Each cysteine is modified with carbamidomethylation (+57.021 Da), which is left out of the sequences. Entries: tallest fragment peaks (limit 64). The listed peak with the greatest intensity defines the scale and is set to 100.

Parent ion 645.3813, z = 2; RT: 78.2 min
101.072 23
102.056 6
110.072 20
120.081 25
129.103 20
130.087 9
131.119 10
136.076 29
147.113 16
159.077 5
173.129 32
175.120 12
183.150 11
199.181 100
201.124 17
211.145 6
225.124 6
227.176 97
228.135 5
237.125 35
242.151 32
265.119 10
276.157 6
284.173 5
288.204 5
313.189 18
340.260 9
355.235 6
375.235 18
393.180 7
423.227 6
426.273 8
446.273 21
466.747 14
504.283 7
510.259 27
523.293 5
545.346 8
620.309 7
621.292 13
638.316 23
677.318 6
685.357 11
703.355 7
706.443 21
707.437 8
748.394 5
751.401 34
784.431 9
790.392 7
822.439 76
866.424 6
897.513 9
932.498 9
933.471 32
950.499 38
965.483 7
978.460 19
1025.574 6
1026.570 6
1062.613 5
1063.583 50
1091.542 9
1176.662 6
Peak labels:
147.11 → y_1
276.16 → y_2
423.23 → y_3
510.26 → y_4
638.32 → y_5
751.40 → y_6
822.44 → y_7
950.50 → y_8
1063.58 → y_9
1176.66 → y_10
227.18 → b_2
340.26 → b_3
129.10 → y_1-H2O
130.09 → y_1-NH3
620.31 → y_5-H2O
621.29 → y_5-NH3
933.47 → y_8-NH3
466.75 → y_8-H2O++
523.29 → y_9-H2O++
199.18 → a_2
242.15 → int(LQ)
313.19 → int(LQA)
355.24 → int(LLQ)
426.27 → int(LLQA)
101.07 → imm(Q)
102.06 → imm(E)
120.08 → imm(F)
Potential peptides:
1. LLLQAIQSFEK (confidence 99%)
Formula: C60H100N14O17
Calculated monoisotopic mass: 1288.7391 Da
Error: +6.9 ppm
Bonds covered: 10 of 10
Source protein: Inhibitor of nuclear factor kappa-B kinase subunit beta (IKBKB, O14920)
Protein's organism: Homo sapiens
Likely co-fragmented peptide: TYQLVYFLDK, charge 2, m/z 645.35; its peaks: b_2 265.12, b_3 393.18, y_5 685.36, y_6 784.43, y_7 897.51, y_8 1025.57

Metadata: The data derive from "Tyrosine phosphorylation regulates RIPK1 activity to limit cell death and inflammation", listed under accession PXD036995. The sample was taken from Homo sapiens. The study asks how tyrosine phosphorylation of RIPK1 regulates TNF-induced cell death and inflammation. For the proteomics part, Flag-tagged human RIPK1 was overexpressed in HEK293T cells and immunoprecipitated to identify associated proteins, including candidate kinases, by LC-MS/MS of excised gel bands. Conditions of this sample: strain: HEK293T; material: cells; genotype: overexpression of Flag-tagged human RIPK1; treatment: anti-Flag pull-down of Flag-RIPK1; extract: anti-Flag immunoprecipitate, in-gel tryptic digest. The proteins were cleaved with trypsin. Fragmentation: HCD; instrument: Orbitrap Fusion.